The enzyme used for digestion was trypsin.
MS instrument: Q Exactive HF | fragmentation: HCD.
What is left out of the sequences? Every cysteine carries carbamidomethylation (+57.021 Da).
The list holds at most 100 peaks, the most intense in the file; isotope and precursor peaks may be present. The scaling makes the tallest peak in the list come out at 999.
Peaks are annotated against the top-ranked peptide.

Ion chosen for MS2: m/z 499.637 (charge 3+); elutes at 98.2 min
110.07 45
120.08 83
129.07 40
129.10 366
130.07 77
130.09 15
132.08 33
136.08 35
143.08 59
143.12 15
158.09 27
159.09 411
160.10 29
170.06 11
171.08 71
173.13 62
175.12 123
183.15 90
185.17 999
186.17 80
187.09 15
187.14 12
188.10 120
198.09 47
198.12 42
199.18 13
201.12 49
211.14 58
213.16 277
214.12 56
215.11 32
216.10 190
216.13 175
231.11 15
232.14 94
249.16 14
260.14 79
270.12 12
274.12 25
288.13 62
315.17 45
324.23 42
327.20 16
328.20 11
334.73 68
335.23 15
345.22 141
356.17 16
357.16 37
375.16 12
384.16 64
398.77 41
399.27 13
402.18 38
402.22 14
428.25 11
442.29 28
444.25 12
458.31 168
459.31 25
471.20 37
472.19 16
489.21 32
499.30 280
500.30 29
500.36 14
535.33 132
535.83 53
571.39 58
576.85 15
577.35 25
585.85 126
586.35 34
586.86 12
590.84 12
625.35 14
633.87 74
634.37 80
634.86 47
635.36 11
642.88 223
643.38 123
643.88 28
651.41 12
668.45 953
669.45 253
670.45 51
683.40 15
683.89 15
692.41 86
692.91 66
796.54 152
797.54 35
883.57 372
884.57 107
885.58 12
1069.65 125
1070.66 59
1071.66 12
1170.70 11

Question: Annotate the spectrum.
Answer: y1-NH3 158.09 | W immonium 159.09 | W immonium M+1 160.10 | y1 175.12 | int. PI-CO 183.15 | a2 185.17 | a2 M+1 186.17 | int. NT-CO 188.10 | int. NT-H2O 198.09 | int. SK-H2O 198.12 | int. PI 211.14 | b2 213.16 | int. VN 214.12 | y2-NH3 215.11 | int. NT 216.10 | int. SK 216.13 | y2 232.14 | int. TW-CO 260.14 | int. TW-H2O 270.12 | int. WS 274.12 | int. TW 288.13 | int. VNT 315.17 | int. PII 324.23 | b3 327.20 | y3-NH3 328.20 | y6++ 334.73 | y6++ M+1 335.23 | y3 345.22 | int. TWS-H2O 357.16 | int. TWS 375.16 | int. NTW-H2O 384.16 | y7++ 398.77 | y7++ M+1 399.27 | int. NTW 402.18 | b4 428.25 | y8++ 442.29 | y4 458.31 | y4 M+1 459.31 | int. NTWS 489.21 | y9++ 535.33 | y9++ M+1 535.83 | y5 571.39 | y10++ 585.85 | y10++ M+1 586.35 | y10++ M+2 586.86 | y11-H2O++ 633.87 | y11-NH3++ 634.37 | y11-NH3++ M+1 634.86 | y11-NH3++ M+2 635.36 | y11++ 642.88 | y11++ M+1 643.38 | y11++ M+2 643.88 | y6 668.45 | y6 M+1 669.45 | y6 M+2 670.45 | y12-H2O++ 683.40 | y12-NH3++ 683.89 | y12++ 692.41 | y12++ M+1 692.91 | y7 796.54 | y7 M+1 797.54 | y8 883.57 | y8 M+1 884.57 | y8 M+2 885.58 | y9 1069.65 | y9 M+1 1070.66 | y9 M+2 1071.66 | y10 1170.70

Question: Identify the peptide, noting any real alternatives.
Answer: LVNTWSKPIIIGR
Confidence: confident

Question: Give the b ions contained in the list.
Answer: b2, b3 and b4.

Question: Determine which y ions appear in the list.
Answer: y1, y2, y3, y4, y5, y6, y7, y8, y9, y10, y11 and y12.

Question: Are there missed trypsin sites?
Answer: No, none.

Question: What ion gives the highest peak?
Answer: The ion a2 gives the peak at m/z 185.17; it corresponds to the first 2 residues (LV), charge 1+, minus CO.